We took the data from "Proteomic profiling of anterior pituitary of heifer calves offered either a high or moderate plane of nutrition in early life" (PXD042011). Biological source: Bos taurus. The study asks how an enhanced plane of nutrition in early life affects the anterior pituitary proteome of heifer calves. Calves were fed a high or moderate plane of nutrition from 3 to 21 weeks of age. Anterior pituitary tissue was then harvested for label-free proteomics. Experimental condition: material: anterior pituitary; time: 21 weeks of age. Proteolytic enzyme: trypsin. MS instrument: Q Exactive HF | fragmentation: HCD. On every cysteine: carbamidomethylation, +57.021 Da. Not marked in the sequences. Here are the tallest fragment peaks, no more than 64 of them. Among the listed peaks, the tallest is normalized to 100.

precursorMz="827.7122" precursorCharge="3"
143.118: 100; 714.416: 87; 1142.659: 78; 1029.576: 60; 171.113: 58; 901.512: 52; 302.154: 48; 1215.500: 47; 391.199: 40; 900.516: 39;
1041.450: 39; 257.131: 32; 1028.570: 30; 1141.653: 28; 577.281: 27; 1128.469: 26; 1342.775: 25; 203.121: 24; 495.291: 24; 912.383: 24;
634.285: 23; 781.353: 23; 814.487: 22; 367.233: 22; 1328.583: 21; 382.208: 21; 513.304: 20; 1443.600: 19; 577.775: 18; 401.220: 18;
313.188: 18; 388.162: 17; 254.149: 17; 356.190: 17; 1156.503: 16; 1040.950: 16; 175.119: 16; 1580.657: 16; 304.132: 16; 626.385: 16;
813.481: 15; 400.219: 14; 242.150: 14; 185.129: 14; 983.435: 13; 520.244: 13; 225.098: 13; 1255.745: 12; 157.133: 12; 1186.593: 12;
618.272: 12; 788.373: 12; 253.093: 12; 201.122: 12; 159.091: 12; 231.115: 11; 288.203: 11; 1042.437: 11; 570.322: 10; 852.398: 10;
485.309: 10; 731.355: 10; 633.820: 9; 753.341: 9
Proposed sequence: AVMVSHYIHDLSSEMFNEFD[Dehydrated]K
Confidence: 0.85
Next best: nothing close
Mods: dehydration on D20
Elemental formula: C111H161N27O34S2
Theoretical neutral mass: 2480.1141 Da
Mass error: +0.3 ppm
Explained intensity: 39%
Observed mass: 2480.115 Da
Interpreted peaks: y3 at 391.199; y4 at 520.244; y5 at 634.285; y6 at 781.353; y7 at 912.383; y8 at 1041.450; y9 at 1128.469; y10 at 1215.500; y11 at 1328.583; y12 at 1443.600; y13 at 1580.657; y17++ at 1040.950; b2 at 171.113; b3 at 302.154; b4 at 401.220; b7 at 788.373; b10++ at 577.281; b11++ at 633.820; a2 at 143.118; int SHY at 388.162